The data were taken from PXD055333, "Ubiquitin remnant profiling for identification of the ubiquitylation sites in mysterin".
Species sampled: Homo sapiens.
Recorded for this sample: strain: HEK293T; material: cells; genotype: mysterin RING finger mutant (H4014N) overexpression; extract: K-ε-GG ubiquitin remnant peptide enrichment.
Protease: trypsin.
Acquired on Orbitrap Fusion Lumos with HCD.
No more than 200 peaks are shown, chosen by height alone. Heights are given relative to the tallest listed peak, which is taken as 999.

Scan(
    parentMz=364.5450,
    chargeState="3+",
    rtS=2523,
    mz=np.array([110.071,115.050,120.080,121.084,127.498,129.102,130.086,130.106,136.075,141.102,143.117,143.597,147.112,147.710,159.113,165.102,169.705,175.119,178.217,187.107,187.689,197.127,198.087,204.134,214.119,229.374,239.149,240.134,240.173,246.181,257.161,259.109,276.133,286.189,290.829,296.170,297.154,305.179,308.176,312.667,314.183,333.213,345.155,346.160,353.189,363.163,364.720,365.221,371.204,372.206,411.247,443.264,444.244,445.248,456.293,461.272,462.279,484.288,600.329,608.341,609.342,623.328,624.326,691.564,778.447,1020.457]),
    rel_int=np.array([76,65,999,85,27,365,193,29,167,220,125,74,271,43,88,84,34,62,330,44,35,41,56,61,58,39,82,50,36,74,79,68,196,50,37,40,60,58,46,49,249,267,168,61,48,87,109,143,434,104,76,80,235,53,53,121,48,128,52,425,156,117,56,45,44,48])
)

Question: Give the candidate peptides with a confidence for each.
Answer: K(gg)AGIFQSVK 0.99

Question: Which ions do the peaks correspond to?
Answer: imm. F at 120.08, imm. F 13C at 121.08, y1-H2O at 129.10, y1-NH3 at 130.09, y1-H2O 13C at 130.11, y1 at 147.11, int. SV-CO at 159.11, int. SV at 187.11, y2 at 246.18, int. FQ at 276.13, a2 at 286.19, b2-H2O at 296.17, b2-NH3 at 297.15, b2 at 314.18, y3 at 333.21, int. FQS-H2O at 345.16, int. FQS-H2O 13C at 346.16, int. FQS at 363.16, b3 at 371.20, b3 13C at 372.21, y4-H2O at 443.26, y4-NH3 at 444.24, y4-NH3 13C at 445.25, a4 at 456.29, y4 at 461.27, y4 13C at 462.28, b4 at 484.29, y5 at 608.34, y5 13C at 609.34, y7 at 778.45

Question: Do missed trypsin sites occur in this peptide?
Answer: There are none.

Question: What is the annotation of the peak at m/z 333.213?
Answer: m/z 333.213 is assigned as y3, that is, the last 3 residues (SVK), charge 1+.